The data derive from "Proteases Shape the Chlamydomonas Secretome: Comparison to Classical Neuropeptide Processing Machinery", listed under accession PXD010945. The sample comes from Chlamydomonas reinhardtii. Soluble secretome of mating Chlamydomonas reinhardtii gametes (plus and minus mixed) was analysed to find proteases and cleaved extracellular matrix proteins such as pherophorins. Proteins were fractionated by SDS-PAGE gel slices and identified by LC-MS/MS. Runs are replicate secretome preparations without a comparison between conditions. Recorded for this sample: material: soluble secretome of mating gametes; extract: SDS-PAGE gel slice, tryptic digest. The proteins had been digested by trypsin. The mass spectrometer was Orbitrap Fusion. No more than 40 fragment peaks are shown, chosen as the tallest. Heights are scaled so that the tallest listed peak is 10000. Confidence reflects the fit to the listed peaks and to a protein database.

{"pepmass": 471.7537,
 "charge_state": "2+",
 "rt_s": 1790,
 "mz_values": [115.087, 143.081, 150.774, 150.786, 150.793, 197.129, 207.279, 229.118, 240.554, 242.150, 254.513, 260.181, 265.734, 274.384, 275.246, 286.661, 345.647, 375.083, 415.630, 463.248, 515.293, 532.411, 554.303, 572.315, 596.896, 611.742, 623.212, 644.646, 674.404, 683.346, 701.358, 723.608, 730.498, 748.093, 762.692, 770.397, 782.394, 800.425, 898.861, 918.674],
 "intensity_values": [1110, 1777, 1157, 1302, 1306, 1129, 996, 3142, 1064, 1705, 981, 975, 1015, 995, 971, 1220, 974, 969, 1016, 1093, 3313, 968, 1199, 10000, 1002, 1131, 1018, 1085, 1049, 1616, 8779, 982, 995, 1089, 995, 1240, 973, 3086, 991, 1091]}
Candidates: {"AAVEGPGSVR": 0.90}
Modified residues: none; Explained intensity: 55%; Bond coverage: 4 of 9; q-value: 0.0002; From protein: SAM domain-containing protein (CHLRE_16g687966v5, A0A2K3CW66); Position in protein: 537-546
Peak labels:
m/z 115.087: a2
m/z 143.081: b2
m/z 229.118: int VE
m/z 242.150: b3
m/z 286.661: y6++
m/z 515.293: y5
m/z 554.303: y6-H2O
m/z 572.315: y6
m/z 683.346: y7-H2O
m/z 701.358: y7
m/z 800.425: y8